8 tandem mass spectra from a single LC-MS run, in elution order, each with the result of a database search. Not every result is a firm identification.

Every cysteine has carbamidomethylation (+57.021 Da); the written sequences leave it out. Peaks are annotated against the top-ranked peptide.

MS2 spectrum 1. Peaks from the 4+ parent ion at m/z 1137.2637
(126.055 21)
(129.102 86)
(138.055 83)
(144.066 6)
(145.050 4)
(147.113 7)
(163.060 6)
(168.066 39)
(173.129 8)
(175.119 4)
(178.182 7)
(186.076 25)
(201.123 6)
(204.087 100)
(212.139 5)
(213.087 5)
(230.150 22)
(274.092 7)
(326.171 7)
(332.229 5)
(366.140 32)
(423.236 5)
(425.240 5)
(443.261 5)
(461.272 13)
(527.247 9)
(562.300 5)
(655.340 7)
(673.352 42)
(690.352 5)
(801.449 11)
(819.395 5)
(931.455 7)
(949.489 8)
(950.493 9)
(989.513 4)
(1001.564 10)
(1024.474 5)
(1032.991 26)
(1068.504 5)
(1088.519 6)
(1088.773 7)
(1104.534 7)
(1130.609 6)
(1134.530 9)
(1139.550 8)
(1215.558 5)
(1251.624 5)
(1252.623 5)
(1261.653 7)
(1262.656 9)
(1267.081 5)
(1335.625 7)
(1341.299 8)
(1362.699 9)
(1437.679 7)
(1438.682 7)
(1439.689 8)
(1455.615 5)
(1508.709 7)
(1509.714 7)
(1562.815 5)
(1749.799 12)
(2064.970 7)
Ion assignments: y1 +K = 147.113, y3 +GK = 332.229, y4 +E = 461.272, y6 +PD = 673.352, y7 +K = 801.449, y9 +SL = 1001.564, y10 +E = 1130.609, y11 +M = 1261.653, y12 +T = 1362.699, y14 +SL = 1562.815, b2 +VT = 201.123, y1-H2O = 129.102, y4-H2O = 443.261, y6-H2O = 655.340, a2 = 173.129, y11 isotope = 1262.656
Rank 1: VTKPDLVHQEAVDKEES(ph)YES(ph)SGEHESLTMESLKPDEGKK
Probability: 0.20
Other candidates: VTKPDLVHQEAVDKEES(ph)YESS(ph)GEHESLTMESLKPDEGKK (prob. 0.20); VTKPDLVHQEAVDKEESYES(ph)S(ph)GEHESLTMESLKPDEGKK (prob. 0.15); VTKPDLVHQEAVDKEES(ph)Y(ph)ESSGEHESLTMESLKPDEGKK (prob. 0.05); none of these (prob. 0.40)
Localization is not certain.
Measured neutral mass: 4545.026 Da

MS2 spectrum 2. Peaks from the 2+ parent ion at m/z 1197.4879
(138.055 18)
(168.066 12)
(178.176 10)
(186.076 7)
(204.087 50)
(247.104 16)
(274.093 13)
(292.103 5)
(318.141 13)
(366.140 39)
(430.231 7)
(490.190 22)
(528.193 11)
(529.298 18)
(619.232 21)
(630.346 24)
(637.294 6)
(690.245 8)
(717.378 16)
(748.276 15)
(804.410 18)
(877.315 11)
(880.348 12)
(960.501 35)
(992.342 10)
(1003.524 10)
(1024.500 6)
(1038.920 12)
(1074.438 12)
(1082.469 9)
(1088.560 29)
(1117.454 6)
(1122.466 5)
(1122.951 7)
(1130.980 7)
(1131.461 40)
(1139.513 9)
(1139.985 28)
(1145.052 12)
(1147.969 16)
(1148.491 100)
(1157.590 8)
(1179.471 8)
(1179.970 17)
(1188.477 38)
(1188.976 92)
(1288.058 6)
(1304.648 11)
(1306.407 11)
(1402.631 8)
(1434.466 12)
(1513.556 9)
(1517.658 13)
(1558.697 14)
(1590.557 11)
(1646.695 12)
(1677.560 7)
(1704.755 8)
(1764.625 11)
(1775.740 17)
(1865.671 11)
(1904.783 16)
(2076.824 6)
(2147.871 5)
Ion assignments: y2 +NN = 247.104, y3 +A = 318.141, y5 +GD = 490.190, y6 +E = 619.232, y7 +E = 748.276, y8 +E = 877.315, y9 +D = 992.342, y11 +S(ph)F = 1306.407, y12 +Q = 1434.466, y14 +GV = 1590.557, y16 +SS = 1764.625, y17 +T = 1865.671, b4 = 430.231, b5 +V = 529.298, b6 +T = 630.346, b7 +S = 717.378, b8 +S = 804.410, b10 +GV = 960.501, b11 +Q = 1088.560, b13 +S(ph)F = 1402.631, b14 +D = 1517.658, b15 +E = 1646.695, b16 +E = 1775.740, b17 +E = 1904.783, b19 +GD = 2076.824, b19++ = 1038.920, b20 +A = 2147.871, b20++ = 1074.438, b21++ +N = 1131.461, b12-H3PO4 = 1157.590, b13-H3PO4 = 1304.648, b21-H3PO4++ = 1082.469, b21-NH3++ = 1122.951, precursor-H3PO4++ = 1148.491, precursor-H2O++ = 1188.477, precursor-NH3++ = 1188.976
Rank 1: KVSDVTSSGVQS(ph)FDEEEGDANN
Probability: 0.98
Other candidates: none
PTMs: phosphorylation on S12 | Measured neutral mass: 2392.961 Da

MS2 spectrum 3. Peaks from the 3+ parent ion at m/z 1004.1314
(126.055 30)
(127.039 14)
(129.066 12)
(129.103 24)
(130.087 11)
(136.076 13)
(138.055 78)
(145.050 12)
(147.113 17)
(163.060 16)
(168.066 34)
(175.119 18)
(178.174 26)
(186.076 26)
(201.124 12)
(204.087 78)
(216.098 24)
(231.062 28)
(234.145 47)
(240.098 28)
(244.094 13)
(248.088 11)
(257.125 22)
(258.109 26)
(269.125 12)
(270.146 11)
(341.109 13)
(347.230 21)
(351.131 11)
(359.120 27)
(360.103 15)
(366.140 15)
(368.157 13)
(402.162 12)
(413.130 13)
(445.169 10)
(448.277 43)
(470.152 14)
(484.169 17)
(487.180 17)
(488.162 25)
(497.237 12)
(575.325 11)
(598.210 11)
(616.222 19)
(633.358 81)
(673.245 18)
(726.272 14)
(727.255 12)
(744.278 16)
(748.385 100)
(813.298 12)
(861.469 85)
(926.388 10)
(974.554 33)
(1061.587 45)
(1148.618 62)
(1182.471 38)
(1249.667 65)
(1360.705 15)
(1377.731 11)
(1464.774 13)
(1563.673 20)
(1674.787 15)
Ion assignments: y1 +K = 147.113, y2 +S = 234.145, y3 +L = 347.230, y4 +T = 448.277, y6 +GQ = 633.358, y7 +D = 748.385, y8 +I = 861.469, y9 +L = 974.554, y10 +S = 1061.587, y11 +S = 1148.618, y12 +T = 1249.667, y13 +Q = 1377.731, b2 +DD = 231.062, b3 +Q = 359.120, b4 +Q = 487.180, b5 +Q(deam) = 616.222, b6 +G = 673.245, b7 +A = 744.278, y1-H2O = 129.103, y1-NH3 = 130.087, y13-NH3 = 1360.705, b3-H2O = 341.109, b4-NH3 = 470.152, b5-H2O = 598.210, b7-H2O = 726.272, b7-NH3 = 727.255, b8-H2O = 813.298, b9-H2O = 926.388, internal GA = 129.066, internal SL = 201.124, internal SQ = 216.098, internal DQ = 244.094, internal QQ = 257.125, internal QQ(deam) = 258.109, internal DGQT = 402.162, internal SQDN = 445.169
Rank 1: DDQQQ(deam)GASLGTSQDNSQTSSLIDGQTLSK
Probability: 0.50
Other candidates: DDQQ(deam)QGASLGTSQDNSQTSSLIDGQTLSK (prob. 0.40); DDQ(deam)QQGASLGTSQDNSQTSSLIDGQTLSK (prob. 0.05)
Localization is not certain.
Measured neutral mass: 3009.372 Da

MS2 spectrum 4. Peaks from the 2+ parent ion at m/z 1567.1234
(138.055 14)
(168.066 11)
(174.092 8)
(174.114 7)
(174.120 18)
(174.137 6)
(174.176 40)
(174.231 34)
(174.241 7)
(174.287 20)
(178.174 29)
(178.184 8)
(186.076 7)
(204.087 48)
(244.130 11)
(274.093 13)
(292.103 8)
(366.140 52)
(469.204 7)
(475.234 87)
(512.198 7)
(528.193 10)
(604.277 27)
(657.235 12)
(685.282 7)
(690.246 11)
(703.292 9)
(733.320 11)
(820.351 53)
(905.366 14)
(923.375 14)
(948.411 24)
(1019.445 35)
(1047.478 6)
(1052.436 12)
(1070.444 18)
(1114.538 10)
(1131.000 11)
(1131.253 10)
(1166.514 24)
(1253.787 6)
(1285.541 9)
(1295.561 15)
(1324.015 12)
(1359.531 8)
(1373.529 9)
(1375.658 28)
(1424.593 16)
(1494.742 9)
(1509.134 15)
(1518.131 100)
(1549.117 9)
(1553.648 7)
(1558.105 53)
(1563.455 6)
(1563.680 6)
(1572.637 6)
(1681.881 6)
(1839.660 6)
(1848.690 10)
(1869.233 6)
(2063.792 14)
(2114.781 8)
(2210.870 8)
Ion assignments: y4 = 475.234, y5 +E = 604.277, y6 +E = 733.320, y7 +S = 820.351, y8 +Q = 948.411, y9 +A = 1019.445, y10 +F = 1166.514, y11 +E = 1295.561, y12 +E = 1424.593, y13 +E = 1553.648, y15 +S(ph)Q = 1848.690, y17 +SQ = 2063.792, y18 +F = 2210.870, y22++ = 1324.015, y23++ +A = 1359.531, b7 = 703.292, b9 +GY = 923.375, b10 +F = 1070.444, b12 +SQ = 1285.541, b18 = 2114.781, b5-H2O = 469.204, b7-H2O = 685.282, b9-H2O = 905.366, b10-H2O = 1052.436, precursor-H3PO4++ = 1518.131, precursor-H2O++ = 1558.105
Rank 1: EGTQASEGYFSQS(ph)QEEEFAQSEEPCAK
Probability: 0.95
Other candidates: none
PTMs: phosphorylation on S13 | Measured neutral mass: 3132.232 Da

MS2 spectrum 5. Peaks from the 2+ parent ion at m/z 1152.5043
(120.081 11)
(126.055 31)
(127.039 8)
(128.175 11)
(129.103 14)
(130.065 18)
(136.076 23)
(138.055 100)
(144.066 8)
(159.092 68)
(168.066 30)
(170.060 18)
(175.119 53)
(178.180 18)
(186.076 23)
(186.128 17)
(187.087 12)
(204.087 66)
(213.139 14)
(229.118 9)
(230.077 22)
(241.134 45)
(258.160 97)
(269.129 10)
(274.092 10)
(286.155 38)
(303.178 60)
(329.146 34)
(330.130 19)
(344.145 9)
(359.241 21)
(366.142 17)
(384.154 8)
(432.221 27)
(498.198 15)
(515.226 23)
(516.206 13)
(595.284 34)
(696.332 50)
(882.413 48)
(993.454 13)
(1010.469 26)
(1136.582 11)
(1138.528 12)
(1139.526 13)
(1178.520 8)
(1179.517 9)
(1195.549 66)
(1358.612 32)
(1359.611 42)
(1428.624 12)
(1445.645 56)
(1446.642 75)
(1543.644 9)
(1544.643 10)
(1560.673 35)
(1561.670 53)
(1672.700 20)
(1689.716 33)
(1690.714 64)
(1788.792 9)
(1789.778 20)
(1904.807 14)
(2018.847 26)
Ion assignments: y1 +R = 175.119, y2 +Q = 303.178, y3 +E = 432.221, y4 +Y = 595.284, y5 +T = 696.332, y6 +W = 882.413, y7 +Q = 1010.469, y8 +Q = 1138.528, y9 +G = 1195.549, y10 +Y = 1358.612, y11 +S = 1445.645, y12 +D = 1560.673, y13 +E = 1689.716, y14 +V = 1788.792, b2 +WV = 286.155, b4 +ND = 515.226, y9-NH3 = 1178.520, y11-NH3 = 1428.624, y12-NH3 = 1543.644, y13-NH3 = 1672.700, b4-NH3 = 498.198, b14-H2O = 1690.714, a2 = 258.160, internal VE = 229.118, internal ND = 230.077, internal VND = 329.146, internal DVE = 344.145, imm Y = 136.076, imm W = 159.092, y8 isotope = 1139.526, y9-NH3 isotope = 1179.517, y10 isotope = 1359.611, y11 isotope = 1446.642, y12-NH3 isotope = 1544.643, y12 isotope = 1561.670
Rank 1: WVNDVEDSYGQQWTYEQR via the M+1 peak
Probability: 0.35
Other candidates: WVN(deam)DVEDSYGQQWTYEQR (prob. 0.30); none of these (prob. 0.35)
Measured neutral mass: 2302.994 Da (M+1 peak)

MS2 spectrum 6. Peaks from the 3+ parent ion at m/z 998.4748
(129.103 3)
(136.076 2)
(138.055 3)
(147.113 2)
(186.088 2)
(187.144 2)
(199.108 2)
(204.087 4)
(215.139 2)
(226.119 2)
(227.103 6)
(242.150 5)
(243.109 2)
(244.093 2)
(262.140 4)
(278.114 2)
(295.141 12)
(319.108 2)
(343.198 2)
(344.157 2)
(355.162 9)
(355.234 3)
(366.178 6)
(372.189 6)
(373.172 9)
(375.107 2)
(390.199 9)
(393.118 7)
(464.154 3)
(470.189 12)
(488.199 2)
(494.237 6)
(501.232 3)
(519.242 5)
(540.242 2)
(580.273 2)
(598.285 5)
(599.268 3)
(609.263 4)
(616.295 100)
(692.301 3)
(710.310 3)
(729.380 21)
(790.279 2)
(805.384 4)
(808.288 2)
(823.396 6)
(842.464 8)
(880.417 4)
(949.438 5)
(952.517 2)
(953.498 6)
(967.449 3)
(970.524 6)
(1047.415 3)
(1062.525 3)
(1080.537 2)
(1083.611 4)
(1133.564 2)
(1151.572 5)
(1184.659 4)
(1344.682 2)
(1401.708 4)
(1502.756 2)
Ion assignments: y1 +K = 147.113, y2 +D = 262.140, y3 +Q = 390.199, y4 +E = 519.242, y5 +P = 616.295, y6 +L = 729.380, y7 +L = 842.464, y8 +Q = 970.524, y9 +I = 1083.611, y10 +T = 1184.659, y11 +C = 1344.682, y12 +G = 1401.708, y13 +T = 1502.756, b3 +S(ph)PQ = 393.118, b4 +A = 464.154, b7 +QDT = 808.288, y1-H2O = 129.103, y3-H2O = 372.189, y3-NH3 = 373.172, y4-H2O = 501.232, y5-H2O = 598.285, y5-NH3 = 599.268, y8-H2O = 952.517, y8-NH3 = 953.498, b3-H3PO4 = 295.141, b3-H2O = 375.107, b4-H3PO4 = 366.178, b5-H3PO4 = 494.237, b6-H3PO4 = 609.263, b7-H3PO4 = 710.310, b7-H2O = 790.279, b8-H3PO4 = 823.396, b9-H3PO4 = 880.417, b10-H3PO4 = 967.449, b10-H2O = 1047.415, b11-H3PO4 = 1080.537, b12-H3PO4 = 1151.572, internal GQ = 186.088, internal TL-CO = 187.144, internal PE-CO = 199.108, internal TL = 215.139, internal PQ = 226.119, internal PE = 227.103, internal IQ = 242.150, internal GGQ = 243.109, internal QD = 244.093, internal TGC = 319.108, internal TIQ = 343.198, internal GGQT = 344.157, internal PEQ = 355.162, internal IQL = 355.234, internal PEQD = 470.189, internal PQAQD = 540.242
Rank 1: S(ph)PQAQDTLGSLAGGQTGCTIQLLPEQDK
Probability: 0.90
Other candidates: none
PTMs: phosphorylation on S1 | Measured neutral mass: 2992.403 Da

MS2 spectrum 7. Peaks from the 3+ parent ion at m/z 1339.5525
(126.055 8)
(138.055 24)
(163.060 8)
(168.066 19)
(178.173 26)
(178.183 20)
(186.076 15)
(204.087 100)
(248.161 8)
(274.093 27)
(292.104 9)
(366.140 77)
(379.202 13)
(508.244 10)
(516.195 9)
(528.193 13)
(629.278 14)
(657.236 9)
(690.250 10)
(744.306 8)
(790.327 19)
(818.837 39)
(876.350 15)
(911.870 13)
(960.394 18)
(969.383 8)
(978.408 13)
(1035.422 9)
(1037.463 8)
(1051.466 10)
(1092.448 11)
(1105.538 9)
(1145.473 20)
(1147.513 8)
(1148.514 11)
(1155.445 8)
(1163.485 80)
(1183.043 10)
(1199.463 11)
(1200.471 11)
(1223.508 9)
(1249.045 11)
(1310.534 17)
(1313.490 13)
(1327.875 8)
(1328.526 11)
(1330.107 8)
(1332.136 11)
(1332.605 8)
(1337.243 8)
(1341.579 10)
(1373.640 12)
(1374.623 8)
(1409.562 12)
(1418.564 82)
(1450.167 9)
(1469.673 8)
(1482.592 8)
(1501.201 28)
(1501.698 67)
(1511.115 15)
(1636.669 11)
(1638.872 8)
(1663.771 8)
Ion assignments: y2 +TK = 248.161, y3 +M = 379.202, y4 +E = 508.244, y9 = 1051.466, y11 +GD = 1223.508, y12 +S = 1310.534, y14 +GD = 1482.592, y15++ +P = 790.327, y16 +G = 1636.669, y16++ = 818.837, y17++ +D = 876.350, y18++ +A = 911.870, y19++ +D = 969.383, y23++ = 1155.445, y26++ +DNS = 1313.490, b5 = 516.195, b6 +L = 629.278, b7 +D = 744.306, b9 +SF = 978.408, b10 +G = 1035.422, b11 +G = 1092.448, b12 +A = 1163.485, b9-H2O = 960.394, b12-H2O = 1145.473
Rank 1: DAEEALDSFGGAP(ox)LDNSADDADADGPGDSGDGEDELEMTK via the M+2 peak
Probability: 0.98
Other candidates: none
PTMs: oxidation on P13 | Measured neutral mass: 4015.636 Da (M+2 peak)

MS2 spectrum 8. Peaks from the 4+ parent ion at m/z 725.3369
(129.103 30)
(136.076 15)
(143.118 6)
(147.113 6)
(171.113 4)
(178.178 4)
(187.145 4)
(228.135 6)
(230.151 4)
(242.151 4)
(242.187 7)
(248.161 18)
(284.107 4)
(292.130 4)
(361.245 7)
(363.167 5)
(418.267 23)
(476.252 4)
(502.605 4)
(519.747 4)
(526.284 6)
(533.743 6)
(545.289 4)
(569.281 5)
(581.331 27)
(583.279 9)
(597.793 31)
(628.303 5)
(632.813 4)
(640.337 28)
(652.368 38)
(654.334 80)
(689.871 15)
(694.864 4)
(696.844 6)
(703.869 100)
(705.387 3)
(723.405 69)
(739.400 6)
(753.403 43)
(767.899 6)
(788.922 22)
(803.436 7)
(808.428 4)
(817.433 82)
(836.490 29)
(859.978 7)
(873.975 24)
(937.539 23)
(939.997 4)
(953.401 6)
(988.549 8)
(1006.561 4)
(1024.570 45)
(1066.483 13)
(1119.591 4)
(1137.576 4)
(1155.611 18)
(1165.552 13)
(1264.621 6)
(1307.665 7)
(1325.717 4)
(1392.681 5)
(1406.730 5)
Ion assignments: no assignments
Rank 1: unknown
Measured neutral mass: 2897.318 Da

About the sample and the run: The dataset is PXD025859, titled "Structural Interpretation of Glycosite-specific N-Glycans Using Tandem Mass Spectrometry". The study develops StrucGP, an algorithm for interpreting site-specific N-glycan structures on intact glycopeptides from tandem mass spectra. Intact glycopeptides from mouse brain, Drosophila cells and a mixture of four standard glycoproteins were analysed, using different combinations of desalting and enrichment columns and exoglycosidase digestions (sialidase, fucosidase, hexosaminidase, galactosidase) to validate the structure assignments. Conditions of this sample: organism: Mus musculus; material: brain; treatment: hexosaminidase. Proteolytic enzyme: trypsin. Acquired on Orbitrap Fusion Lumos with HCD.